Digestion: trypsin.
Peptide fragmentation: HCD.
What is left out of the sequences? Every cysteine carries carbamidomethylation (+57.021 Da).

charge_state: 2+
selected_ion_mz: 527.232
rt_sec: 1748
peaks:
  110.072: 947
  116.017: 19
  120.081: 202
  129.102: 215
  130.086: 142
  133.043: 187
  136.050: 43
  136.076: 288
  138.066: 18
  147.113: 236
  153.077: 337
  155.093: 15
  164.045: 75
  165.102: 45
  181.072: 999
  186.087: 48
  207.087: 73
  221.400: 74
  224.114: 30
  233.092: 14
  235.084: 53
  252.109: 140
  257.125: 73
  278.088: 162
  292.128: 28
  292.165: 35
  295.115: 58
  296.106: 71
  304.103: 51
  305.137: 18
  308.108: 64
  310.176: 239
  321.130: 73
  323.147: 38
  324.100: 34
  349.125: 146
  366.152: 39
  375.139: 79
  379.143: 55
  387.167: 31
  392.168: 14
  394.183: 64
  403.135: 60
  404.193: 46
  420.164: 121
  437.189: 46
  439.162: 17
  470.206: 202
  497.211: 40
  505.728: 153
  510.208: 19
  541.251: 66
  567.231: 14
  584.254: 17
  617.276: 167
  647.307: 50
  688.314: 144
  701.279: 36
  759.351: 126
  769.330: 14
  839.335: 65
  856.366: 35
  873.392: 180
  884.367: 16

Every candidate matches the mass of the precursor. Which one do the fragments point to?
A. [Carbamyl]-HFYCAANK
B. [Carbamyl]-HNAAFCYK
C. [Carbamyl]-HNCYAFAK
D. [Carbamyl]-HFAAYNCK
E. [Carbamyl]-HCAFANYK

Option B, [Carbamyl]-HNAAFCYK. b and y ions matched to peaks: 3 for A, 12 for B, 5 for C, 5 for D and 4 for E.

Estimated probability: 0.99
Identified fragments: 110.07 imm(H), 120.08 imm(F), 129.10 y1-18, 130.09 y1-17, 133.04 imm(C(cam)), 136.08 imm(Y), 147.11 y1, 153.08 a1, 181.07 b1, 186.09 int. NA, 257.13 int. NAA, 278.09 b2-17, 292.17 y2-18, 295.12 b2, 296.11 int. CY-28, 308.11 int. FC, 310.18 y2, 324.10 int. CY, 349.13 b3-17, 366.15 b3, 379.14 int. AFC, 404.19 int. NAAF, 420.16 b4-17, 437.19 b4, 470.21 y3, 567.23 b5-17, 584.25 b5, 617.28 y4, 688.31 y5, 759.35 y6, 856.37 y7-17, 873.39 y7